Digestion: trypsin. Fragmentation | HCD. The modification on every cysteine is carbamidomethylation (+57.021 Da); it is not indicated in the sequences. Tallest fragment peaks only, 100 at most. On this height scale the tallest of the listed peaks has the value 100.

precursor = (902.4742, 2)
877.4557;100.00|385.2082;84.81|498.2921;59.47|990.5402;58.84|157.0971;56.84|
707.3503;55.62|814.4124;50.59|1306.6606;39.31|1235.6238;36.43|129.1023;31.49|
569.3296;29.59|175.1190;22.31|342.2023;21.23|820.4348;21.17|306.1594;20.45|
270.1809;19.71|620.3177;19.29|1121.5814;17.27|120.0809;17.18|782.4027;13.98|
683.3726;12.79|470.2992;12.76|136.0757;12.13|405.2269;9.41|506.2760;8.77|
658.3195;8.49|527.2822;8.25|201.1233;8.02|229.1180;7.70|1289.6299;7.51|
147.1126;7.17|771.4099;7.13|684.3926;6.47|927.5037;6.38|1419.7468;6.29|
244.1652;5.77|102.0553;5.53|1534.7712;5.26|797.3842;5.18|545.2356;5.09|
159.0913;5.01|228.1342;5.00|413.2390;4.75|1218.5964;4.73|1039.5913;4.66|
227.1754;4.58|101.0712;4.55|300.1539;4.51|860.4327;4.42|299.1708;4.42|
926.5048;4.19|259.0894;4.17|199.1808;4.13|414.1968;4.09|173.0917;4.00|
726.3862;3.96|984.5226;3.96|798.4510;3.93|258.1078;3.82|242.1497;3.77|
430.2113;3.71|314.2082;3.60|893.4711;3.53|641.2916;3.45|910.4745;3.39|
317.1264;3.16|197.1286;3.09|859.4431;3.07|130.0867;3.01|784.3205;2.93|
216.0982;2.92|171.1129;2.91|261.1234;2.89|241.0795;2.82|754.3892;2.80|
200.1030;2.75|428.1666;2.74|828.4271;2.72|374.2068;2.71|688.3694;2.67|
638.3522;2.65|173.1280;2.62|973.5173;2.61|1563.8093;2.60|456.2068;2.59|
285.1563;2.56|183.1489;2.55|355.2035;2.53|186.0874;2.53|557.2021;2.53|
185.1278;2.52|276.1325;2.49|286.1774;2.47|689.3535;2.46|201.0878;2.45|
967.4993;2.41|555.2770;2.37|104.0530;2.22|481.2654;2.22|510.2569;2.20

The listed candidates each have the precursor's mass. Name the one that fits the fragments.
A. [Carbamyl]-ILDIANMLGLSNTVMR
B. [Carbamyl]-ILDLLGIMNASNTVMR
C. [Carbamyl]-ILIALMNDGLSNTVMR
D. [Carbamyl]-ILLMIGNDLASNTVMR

Candidate A, [Carbamyl]-ILDIANMLGLSNTVMR.

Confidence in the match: very high, 99%
Marked peaks: 175.1190 -> y1 +R; 306.1594 -> y2 +M; 405.2269 -> y3 +V; 506.2760 -> y4 +T; 620.3177 -> y5 +N; 707.3503 -> y6 +S; 820.4348 -> y7 +L; 877.4557 -> y8 +G; 990.5402 -> y9 +L; 1121.5814 -> y10 +M; 1235.6238 -> y11 +N; 1306.6606 -> y12 +A; 1419.7468 -> y13 +I; 1534.7712 -> y14 +D; 157.0971 -> b1 +[Carbamyl]-I; 270.1809 -> b2 +L; 385.2082 -> b3 +D; 498.2921 -> b4 +I; 569.3296 -> b5 +A; 683.3726 -> b6 +N; 814.4124 -> b7 +M; 927.5037 -> b8 +L; 984.5226 -> b9 +G; 859.4431 -> y8-H2O; 860.4327 -> y8-NH3; 973.5173 -> y9-NH3; 1218.5964 -> y11-NH3; 1289.6299 -> y12-NH3; 797.3842 -> b7-NH3; 910.4745 -> b8-NH3; 967.4993 -> b9-NH3; 129.1023 -> a1; 470.2992 -> a4; 893.4711 -> precursor-H2O(2+); 171.1129 -> int LG; 173.1280 -> int LS-CO; 185.1278 -> int IA; 186.0874 -> int AN; 201.1233 -> int LS; 216.0982 -> int NT; 229.1180 -> int LD; 299.1708 -> int IAN; 300.1539 -> int DIA; 317.1264 -> int ANM; 342.2023 -> int LDI; 413.2390 -> int LDIA; 414.1968 -> int DIAN; 430.2113 -> int IANM; 104.0530 -> Imm-M